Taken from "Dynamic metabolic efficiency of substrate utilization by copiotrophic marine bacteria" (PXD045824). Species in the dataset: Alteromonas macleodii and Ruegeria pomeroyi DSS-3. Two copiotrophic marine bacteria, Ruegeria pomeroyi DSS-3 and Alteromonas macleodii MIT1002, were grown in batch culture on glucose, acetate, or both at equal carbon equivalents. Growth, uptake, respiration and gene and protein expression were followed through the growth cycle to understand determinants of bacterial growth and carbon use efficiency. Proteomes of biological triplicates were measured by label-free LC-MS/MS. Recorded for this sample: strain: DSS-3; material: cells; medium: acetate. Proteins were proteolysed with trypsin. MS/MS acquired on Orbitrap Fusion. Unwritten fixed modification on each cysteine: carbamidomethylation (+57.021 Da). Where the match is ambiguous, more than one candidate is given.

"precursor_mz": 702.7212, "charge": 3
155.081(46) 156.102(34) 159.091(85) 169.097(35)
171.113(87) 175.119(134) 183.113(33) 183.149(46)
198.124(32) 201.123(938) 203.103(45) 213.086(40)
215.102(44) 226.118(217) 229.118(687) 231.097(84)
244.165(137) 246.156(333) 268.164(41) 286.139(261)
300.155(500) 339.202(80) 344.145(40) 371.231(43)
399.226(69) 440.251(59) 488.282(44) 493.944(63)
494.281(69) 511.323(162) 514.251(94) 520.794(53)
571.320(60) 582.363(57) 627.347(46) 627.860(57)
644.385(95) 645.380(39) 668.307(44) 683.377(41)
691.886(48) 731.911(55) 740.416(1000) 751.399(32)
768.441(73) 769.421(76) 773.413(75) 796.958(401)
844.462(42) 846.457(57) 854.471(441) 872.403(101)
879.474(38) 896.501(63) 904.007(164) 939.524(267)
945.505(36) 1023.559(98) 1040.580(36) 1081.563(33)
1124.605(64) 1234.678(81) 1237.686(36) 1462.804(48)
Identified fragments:
175.119  y1 +R
246.156  y2 +A
488.282  y4 +LE
644.385  y5 +R
1040.580  y9
520.794  y9++
571.320  y10++ +T
627.860  y11++ +I
691.886  y12++ +Q
740.416  y13++ +P
796.958  y14++ +L
854.471  y15++ +D
904.007  y16++ +V
939.524  y17++ +A
229.118  b2 +DI
300.155  b3 +A
399.226  b4 +V
514.251  b5 +D
1234.678  b12
1023.559  y9-NH3
1124.605  y10-NH3
1237.686  y11-NH3
683.377  y12-NH3++
731.911  y13-NH3++
201.123  a2
371.231  a4
169.097  internal PA
171.113  internal AV
198.124  internal PQ-CO
215.102  internal VD
226.118  internal PQ
286.139  internal AVD
339.202  internal LPQ
440.251  internal PQIT
Rank 1: DIAVDLPQITPALDRLEAR
ID confidence: 0.99
Modifications: none
Monoisotopic mass: 2105.1481 Da
Precursor error: -3.0 ppm
Share of listed intensity explained: 79%
Cleavages seen: 14 of 18
Protein: Histidine--tRNA ligase (SPO0668, Q5LVN2)
Protein positions: 259-277
Species: Ruegeria pomeroyi
Residues the ladder does not order: D1-I2, P11-A12, L13-D14, L16-E17